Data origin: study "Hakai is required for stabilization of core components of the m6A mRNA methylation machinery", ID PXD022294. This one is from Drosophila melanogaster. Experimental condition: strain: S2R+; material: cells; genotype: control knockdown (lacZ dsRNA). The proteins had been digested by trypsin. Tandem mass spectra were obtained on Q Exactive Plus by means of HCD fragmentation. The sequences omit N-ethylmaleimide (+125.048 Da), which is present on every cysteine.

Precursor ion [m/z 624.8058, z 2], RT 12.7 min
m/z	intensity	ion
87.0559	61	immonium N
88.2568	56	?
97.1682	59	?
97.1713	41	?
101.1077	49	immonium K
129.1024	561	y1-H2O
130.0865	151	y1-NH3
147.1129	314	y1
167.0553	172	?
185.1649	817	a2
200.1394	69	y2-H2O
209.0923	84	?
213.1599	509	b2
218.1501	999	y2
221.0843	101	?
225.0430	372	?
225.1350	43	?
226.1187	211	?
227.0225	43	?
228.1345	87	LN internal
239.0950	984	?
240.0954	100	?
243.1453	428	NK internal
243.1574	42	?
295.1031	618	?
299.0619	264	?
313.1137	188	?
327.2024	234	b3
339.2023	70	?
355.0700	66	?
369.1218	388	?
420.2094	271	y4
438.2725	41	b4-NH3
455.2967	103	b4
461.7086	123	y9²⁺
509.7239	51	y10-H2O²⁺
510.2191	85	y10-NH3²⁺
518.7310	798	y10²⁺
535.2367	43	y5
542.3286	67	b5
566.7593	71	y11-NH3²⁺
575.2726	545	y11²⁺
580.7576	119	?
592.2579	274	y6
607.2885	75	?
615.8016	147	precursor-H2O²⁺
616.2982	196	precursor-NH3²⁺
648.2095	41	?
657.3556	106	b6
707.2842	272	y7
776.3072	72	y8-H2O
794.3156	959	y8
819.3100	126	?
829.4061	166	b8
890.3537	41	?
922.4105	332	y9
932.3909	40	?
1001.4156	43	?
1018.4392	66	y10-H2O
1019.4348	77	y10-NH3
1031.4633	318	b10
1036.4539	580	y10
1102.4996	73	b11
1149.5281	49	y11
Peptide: VLNKSDGDSDAK, probability 99%
Monoisotopic mass: 1247.5994 Da
Precursor error: -1.9 ppm
Matched intensity: 70%
Bonds covered: 10 of 11
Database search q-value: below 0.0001
From protein: Eukaryotic translation initiation factor 4G1, isoform B (eIF4G1, A8DZ29)
Position in protein: 983-994
Protein's organism: Drosophila melanogaster